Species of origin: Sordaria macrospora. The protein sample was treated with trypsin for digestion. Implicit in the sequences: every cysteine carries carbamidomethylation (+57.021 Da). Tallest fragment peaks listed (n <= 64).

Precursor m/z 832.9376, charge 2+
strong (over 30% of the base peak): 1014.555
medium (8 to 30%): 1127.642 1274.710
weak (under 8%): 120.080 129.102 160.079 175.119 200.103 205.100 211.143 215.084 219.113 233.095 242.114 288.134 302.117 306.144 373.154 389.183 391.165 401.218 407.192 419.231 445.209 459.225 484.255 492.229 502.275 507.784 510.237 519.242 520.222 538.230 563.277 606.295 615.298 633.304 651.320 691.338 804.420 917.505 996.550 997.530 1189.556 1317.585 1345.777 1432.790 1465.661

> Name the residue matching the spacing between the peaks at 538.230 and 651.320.
Peak-to-peak difference 113.090; matches leucine or isoleucine (L/I), residue mass 113.084.

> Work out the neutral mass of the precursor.
By the relation M = (m/z − 1.00728) × 2, M is 1663.861 Da.

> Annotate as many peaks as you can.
{"175.119": "y1 +R", "563.277": "y5", "691.338": "y6 +Q", "804.420": "y7 +L", "917.505": "y8 +L", "1014.555": "y9 +P", "507.784": "y9^2", "1127.642": "y10 +L", "1274.710": "y11 +F", "1432.790": "y13 +SA", "233.095": "b2 +MT", "391.165": "b4 +SA", "538.230": "b5 +F", "651.320": "b6 +L", "996.550": "y9-H2O", "997.530": "y9-NH3", "215.084": "b2-H2O", "302.117": "b3-H2O", "373.154": "b4-H2O", "520.222": "b5-H2O", "633.304": "b6-H2O", "205.100": "a2", "510.237": "a5", "200.103": "int(QA)", "211.143": "int(LP)", "219.113": "int(AF)", "288.134": "int(SAF-H2O)", "306.144": "int(SAF)", "407.192": "int(TSAF)", "419.231": "int(SAFL)", "120.080": "immonium F"}

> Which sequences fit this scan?
1. MTSAFLPLLQASTER (confidence 99%)

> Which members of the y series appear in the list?
y1, y5, y6, y7, y8, y9, y10, y11 and y13.

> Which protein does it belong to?
Uncharacterized protein (SMACR_06851, A0A8S8ZPC3), residues 220 to 234.